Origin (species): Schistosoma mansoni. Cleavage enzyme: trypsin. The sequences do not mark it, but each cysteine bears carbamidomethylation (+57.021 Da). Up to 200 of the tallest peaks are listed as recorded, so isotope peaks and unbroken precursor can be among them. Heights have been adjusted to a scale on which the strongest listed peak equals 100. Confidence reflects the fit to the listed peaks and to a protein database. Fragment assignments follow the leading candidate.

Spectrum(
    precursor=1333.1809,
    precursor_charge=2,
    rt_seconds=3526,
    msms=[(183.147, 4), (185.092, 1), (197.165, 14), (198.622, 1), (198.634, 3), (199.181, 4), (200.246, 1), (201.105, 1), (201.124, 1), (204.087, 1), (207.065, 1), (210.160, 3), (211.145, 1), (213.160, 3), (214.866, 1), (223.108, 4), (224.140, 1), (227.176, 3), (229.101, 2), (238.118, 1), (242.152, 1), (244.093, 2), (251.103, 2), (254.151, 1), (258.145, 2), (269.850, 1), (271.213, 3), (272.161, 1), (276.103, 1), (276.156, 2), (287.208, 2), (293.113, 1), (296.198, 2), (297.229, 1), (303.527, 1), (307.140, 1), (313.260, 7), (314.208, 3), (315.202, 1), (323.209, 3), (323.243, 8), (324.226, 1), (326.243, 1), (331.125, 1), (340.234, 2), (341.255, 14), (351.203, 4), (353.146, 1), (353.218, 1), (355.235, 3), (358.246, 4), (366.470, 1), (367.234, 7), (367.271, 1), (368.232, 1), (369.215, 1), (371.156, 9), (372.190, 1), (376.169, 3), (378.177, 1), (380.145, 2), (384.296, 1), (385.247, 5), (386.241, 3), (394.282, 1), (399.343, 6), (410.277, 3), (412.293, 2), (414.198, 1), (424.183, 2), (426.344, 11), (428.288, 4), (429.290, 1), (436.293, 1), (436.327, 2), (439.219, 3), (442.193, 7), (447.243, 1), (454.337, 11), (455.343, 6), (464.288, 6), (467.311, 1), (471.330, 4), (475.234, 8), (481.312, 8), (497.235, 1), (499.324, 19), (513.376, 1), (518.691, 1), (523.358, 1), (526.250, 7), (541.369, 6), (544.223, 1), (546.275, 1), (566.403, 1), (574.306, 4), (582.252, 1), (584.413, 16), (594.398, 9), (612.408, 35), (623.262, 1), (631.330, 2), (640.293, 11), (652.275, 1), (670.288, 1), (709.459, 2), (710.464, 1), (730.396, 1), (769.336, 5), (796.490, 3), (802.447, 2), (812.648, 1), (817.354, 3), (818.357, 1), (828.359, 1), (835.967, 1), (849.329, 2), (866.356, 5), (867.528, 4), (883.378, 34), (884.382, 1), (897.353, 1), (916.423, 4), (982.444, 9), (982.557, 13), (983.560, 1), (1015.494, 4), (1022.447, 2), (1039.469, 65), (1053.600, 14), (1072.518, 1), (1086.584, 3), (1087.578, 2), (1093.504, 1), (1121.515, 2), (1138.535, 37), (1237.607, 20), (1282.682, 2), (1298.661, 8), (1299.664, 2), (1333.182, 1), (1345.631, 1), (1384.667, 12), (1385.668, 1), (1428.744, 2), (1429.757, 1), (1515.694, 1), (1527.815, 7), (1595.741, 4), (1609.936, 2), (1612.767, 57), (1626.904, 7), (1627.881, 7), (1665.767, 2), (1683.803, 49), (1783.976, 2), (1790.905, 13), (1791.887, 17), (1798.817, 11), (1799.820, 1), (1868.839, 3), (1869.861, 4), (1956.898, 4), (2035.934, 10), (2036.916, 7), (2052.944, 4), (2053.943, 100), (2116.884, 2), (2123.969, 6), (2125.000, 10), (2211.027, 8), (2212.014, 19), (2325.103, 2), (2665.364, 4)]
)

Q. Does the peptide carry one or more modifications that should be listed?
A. No modifications to list.

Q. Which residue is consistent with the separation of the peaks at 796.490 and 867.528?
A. Subtraction gives 71.038, which matches the residue mass of alanine (A) (71.037).

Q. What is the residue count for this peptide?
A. 25 residues.

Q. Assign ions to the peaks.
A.
* 185.092 = int PS
* 199.181 = int II-CO
* 201.105 = int PM-CO
* 201.124 = int IS
* 210.160 = b2-H2O
* 211.145 = b2-NH3
* 213.160 = int VI
* 223.108 = int SY-CO
* 227.176 = int II
* 229.101 = int PM
* 244.093 = int NE
* 251.103 = int SY
* 254.151 = int ISA-H2O
* 258.145 = y2-H2O
* 272.161 = int ISA
* 276.156 = y2
* 293.113 = int YE
* 296.198 = int IIS-H2O
* 313.260 = a3
* 314.208 = int IIS
* 323.243 = b3-H2O
* 324.226 = b3-NH3
* 326.243 = int VII
* 331.125 = int ENS
* 341.255 = b3
* 355.235 = int VVGV
* 369.215 = int ISAP
* 371.156 = int PSAD
* 376.169 = int PMF
* 380.145 = int SYE
* 385.247 = int IISA
* 426.344 = a4
* 436.327 = b4-H2O
* 439.219 = y3
* 442.193 = int PSADA
* 454.337 = b4
* 455.343 = b4+i
* 475.234 = int PMFV
* 513.376 = a5
* 523.358 = b5-H2O
* 526.250 = y4
* 541.369 = b5
* 574.306 = int PMFVV
* 584.413 = a6
* 594.398 = b6-H2O
* 612.408 = b6
* 623.262 = y5-NH3
* 631.330 = int PMFVVG
* 640.293 = y5
* 709.459 = b7
* 710.464 = b7+i
* 769.336 = y6
* 796.490 = b8
* 866.356 = y7-NH3
* 867.528 = b9
* 883.378 = y7
* 884.382 = y7+i
* 982.444 = y8
* 982.557 = b10
* 983.560 = b10+i
* 1022.447 = y9-NH3
* 1039.469 = y9
* 1053.600 = b11
* 1121.515 = y10-NH3
* 1138.535 = y10
* 1237.607 = y11
* 1333.182 = parent²⁺
* 1384.667 = y12
* 1385.668 = y12+i
* 1428.744 = b14
* 1429.757 = b14+i
* 1527.815 = b15
* 1595.741 = y14-NH3
* 1612.767 = y14
* 1626.904 = b16
* 1683.803 = y15
* 1798.817 = y16
* 1799.820 = y16+i
* 1869.861 = y17
* 1956.898 = y18
* 2035.934 = y19-H2O
* 2053.943 = y19
* 2125.000 = y20
* 2212.014 = y21
* 2325.103 = y22
* 2665.364 = parent

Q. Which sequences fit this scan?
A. KVIISAPSADAPMFVVGVNENSYEK, probability 99%

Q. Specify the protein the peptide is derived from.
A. Glyceraldehyde-3-phosphate dehydrogenase (P20287), residues 119 to 143 (other genes whose proteins hold it: 1).

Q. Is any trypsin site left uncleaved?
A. The number of missed sites is 1: after K1.

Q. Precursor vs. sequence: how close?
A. Against the calculated m/z of 1333.1807, the error is +0.1 ppm.